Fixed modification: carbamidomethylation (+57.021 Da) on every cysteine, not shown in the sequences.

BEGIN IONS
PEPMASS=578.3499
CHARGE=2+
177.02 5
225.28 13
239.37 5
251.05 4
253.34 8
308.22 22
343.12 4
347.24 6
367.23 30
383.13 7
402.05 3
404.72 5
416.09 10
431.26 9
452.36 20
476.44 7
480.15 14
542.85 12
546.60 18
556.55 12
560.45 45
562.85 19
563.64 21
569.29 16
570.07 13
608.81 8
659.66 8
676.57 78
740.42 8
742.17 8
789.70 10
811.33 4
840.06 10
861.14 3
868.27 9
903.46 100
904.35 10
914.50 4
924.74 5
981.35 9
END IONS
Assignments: y(3) at 416.09, y(5) at 676.57, y(7) at 903.46, b(2) at 253.34, b(3) at 367.23, b(4) at 480.15, b(6) at 740.42, b(7) at 868.27, b(8) at 981.35, a(2) at 225.28, y(7) 2+ or a(4) at 452.36, prec-H2O 2+ at 569.29, y(7) 13C at 904.35
Candidate: [Delta:H(2)C(2)]-LLNILM[Oxidation]QLR
Estimated probability: 85%
Competing matches: other (confidence 15%)
Mods: an acetaldehyde adduct on the N-terminus and oxidation on M6
Calculated monoisotopic mass: 1154.6846 Da
Cleavages seen: 6 of 8
Residues whose order the peaks leave open: L1-L2, L5-M6

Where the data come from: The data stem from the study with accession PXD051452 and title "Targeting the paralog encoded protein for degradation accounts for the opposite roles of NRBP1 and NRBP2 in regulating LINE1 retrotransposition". Species of origin: Homo sapiens. Recorded for this sample: strain: MCF-7; material: cells; extract: immunoprecipitate, in-gel trypsin digest. Digestion: trypsin. Low-resolution MS/MS; allow 0.5 m/z on fragment masses.